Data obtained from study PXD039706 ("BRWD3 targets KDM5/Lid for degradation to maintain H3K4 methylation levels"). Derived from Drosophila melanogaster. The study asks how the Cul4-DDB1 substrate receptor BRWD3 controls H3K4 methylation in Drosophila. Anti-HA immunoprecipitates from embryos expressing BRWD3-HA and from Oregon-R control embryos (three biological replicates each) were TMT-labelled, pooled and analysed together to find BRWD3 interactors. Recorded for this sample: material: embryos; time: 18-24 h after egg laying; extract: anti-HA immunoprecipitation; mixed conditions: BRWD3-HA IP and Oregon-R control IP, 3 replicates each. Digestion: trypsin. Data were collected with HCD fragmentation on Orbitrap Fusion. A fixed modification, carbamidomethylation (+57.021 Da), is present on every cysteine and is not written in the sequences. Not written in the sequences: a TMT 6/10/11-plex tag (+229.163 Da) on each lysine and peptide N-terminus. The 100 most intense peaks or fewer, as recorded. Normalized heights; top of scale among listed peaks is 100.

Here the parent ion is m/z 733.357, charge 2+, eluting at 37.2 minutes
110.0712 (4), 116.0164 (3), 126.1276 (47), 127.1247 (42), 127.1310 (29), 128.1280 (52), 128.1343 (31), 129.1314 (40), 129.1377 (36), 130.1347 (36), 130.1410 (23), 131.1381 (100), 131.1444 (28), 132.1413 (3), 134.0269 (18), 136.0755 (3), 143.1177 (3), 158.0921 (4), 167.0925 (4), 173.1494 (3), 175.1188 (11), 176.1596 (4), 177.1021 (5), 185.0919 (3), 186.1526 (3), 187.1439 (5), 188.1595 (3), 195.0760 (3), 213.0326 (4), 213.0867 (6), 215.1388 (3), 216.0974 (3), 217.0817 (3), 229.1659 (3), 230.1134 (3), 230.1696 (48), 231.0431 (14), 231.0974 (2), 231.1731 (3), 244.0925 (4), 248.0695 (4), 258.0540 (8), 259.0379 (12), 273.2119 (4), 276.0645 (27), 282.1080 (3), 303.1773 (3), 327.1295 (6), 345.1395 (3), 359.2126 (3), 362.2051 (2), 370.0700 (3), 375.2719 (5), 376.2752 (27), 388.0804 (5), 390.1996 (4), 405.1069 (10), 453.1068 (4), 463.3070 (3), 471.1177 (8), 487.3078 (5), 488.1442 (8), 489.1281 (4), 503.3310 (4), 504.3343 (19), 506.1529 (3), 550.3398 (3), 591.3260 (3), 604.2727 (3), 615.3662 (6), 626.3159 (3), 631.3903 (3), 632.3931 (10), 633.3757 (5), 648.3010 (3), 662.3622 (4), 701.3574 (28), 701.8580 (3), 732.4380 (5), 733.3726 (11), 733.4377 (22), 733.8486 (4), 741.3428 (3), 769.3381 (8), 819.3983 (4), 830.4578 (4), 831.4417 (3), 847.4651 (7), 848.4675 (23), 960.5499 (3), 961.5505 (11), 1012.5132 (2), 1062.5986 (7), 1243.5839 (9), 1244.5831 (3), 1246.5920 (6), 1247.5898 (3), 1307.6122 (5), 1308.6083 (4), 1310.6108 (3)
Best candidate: CTYDM[Oxidation]SSK
Reliability: probable, 90%
Molecular formula: C55[13C]8H102N12[15N]2O21S2; Monoisotopic mass: 1464.6994 Da; Backbone bonds with an ion: 5 of 7; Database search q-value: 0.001; Neutral mass: 1464.699 Da
Annotated peaks:
376.2752 y1 +K
463.3070 y2 +S
550.3398 y3 +S
390.1996 b1 +C
769.3381 b4 +TYD
633.3757 y4-CH4SO
1012.5132 y7-CH4SO
362.2051 a1
626.3159 a3
741.3428 a4
701.3574 precursor-CH4SO++
136.0755 imm Y
230.1696 cleaved tag
126.1276 reporter ion
127.1247 reporter ion
127.1310 reporter ion
128.1280 reporter ion
128.1343 reporter ion
129.1314 reporter ion
129.1377 reporter ion
130.1347 reporter ion
130.1410 reporter ion
131.1381 reporter ion
131.1444 reporter ion
132.1413 reporter ion 13C
231.1731 cleaved tag 13C
701.8580 precursor-CH4SO++ 13C